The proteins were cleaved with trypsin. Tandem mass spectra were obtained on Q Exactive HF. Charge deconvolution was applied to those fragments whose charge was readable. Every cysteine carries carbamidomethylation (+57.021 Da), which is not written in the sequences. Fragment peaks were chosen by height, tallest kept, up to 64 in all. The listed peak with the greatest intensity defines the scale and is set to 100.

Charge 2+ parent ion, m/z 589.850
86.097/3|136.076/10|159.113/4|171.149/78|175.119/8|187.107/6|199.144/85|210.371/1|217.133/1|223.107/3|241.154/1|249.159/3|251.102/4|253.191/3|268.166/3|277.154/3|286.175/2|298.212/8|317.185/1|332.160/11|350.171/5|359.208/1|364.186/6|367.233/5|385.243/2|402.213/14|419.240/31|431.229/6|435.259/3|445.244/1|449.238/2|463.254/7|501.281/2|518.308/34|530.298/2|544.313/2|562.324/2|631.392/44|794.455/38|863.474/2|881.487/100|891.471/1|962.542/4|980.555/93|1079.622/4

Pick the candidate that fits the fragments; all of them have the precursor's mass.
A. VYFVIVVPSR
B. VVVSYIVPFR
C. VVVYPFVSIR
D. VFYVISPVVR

Candidate B. Compare the matched b and y ions: 4 for A, 11 for B, 7 for C and 3 for D.

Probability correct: 99%
Fragment ions: {"86.097": "imm(L/I)", "136.076": "imm(Y)", "159.113": "VS-CO internal", "171.149": "a2", "175.119": "y1", "187.107": "VS internal", "199.144": "b2", "223.107": "SY-CO internal", "249.159": "YI-CO internal", "251.102": "SY internal", "268.166": "VVS-H2O internal", "277.154": "YI internal", "286.175": "VVS internal", "298.212": "b3", "332.160": "VSY-H2O internal", "350.171": "VSY internal", "364.186": "SYI internal", "367.233": "b4-H2O", "385.243": "b4", "402.213": "y3-NH3", "419.240": "y3", "449.238": "VVSY internal", "463.254": "VSYI internal", "501.281": "y4-NH3", "518.308": "y4", "530.298": "b5-H2O", "631.392": "y5", "794.455": "y6", "863.474": "y7-H2O", "881.487": "y7", "962.542": "y8-H2O", "980.555": "y8", "1079.622": "y9"}